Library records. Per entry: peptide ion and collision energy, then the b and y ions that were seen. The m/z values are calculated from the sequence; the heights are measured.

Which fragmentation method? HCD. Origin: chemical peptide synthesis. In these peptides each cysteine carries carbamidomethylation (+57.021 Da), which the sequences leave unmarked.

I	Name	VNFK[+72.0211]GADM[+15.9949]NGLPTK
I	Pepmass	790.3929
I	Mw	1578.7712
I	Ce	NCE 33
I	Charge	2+
mz 147.113 intensity 27 [y1]
mz 214.119 intensity 84 [b2]
mz 248.160 intensity 16 [y2]
mz 345.213 intensity 100 [y3]
mz 361.187 intensity 24 [b3]
mz 458.297 intensity 7 [y4]
mz 515.319 intensity 6 [y5]
mz 561.303 intensity 5 [b4]
mz 776.397 intensity 15 [y7]
mz 891.424 intensity 15 [y8]
mz 962.461 intensity 16 [y9]
mz 1019.483 intensity 84 [y10]
mz 1366.667 intensity 12 [y12]
//

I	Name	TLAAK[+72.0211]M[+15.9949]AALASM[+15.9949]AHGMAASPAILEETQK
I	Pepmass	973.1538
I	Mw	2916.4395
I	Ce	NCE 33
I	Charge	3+
mz 147.113 intensity 25 [y1]
mz 215.139 intensity 6 [b2]
mz 357.213 intensity 71 [b4]
mz 557.329 intensity 12 [b5]
mz 945.450 intensity 19 [b19++]
mz 993.976 intensity 100 [b20++]
//

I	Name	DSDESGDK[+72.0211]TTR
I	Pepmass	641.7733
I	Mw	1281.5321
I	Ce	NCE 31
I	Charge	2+
mz 175.119 intensity 16 [y1]
mz 203.066 intensity 27 [b2]
mz 276.167 intensity 15 [y2]
mz 318.093 intensity 29 [b3]
mz 377.214 intensity 29 [y3]
mz 418.709 intensity 2 [y7++]
mz 447.136 intensity 11 [b4]
mz 483.230 intensity 1 [y8++]
mz 534.168 intensity 3 [b5]
mz 577.330 intensity 28 [y4]
mz 591.189 intensity 2 [b6]
mz 692.357 intensity 16 [y5]
mz 706.216 intensity 1 [b7]
mz 749.379 intensity 68 [y6]
mz 836.411 intensity 100 [y7]
mz 965.453 intensity 22 [y8]
mz 1007.380 intensity 2 [b9]
mz 1080.480 intensity 17 [y9]
//

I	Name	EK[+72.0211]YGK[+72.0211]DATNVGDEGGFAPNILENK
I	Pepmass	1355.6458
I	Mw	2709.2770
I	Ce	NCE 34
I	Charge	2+
mz 261.156 intensity 20 [y2]
mz 503.282 intensity 43 [y4]
mz 827.462 intensity 100 [y7]
mz 898.499 intensity 43 [y8]
mz 1159.611 intensity 31 [y11]
mz 1288.653 intensity 22 [y12]
mz 1460.702 intensity 32 [y14]
//